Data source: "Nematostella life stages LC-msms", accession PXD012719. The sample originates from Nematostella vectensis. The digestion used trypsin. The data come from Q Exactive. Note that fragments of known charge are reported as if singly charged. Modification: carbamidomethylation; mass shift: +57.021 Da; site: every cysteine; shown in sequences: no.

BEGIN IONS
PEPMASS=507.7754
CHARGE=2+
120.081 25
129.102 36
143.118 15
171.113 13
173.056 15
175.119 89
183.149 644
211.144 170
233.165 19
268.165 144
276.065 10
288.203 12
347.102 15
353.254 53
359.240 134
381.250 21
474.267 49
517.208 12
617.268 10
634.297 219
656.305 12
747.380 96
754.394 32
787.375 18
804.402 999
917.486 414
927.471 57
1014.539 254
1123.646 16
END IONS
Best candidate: PLGLCDAIR - very high, 99%
Molecular formula: C43H75N13O13S
Error: +3.4 ppm
Intensity explained: 94%
Backbone bonds with an ion: 8 of 8
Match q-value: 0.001
Specificity: one end was not made by the enzyme
Residues the ladder does not order: none
Fragment assignments:
internal-LG-CO	143.12
internal-LG	171.11
y(1)	175.12
a(2)	183.15
b(2)	211.14
b(3)	268.17
internal-CD	276.07
y(2)	288.20
internal-CDA	347.10
a(4)	353.25
y(3)	359.24
b(4)	381.25
y(4)	474.27
y(5)-NH3	617.27
y(5)	634.30
b(6)	656.31
y(6)	747.38
y(7)-NH3	787.38
y(7)	804.40
y(8)	917.49
parent	1014.54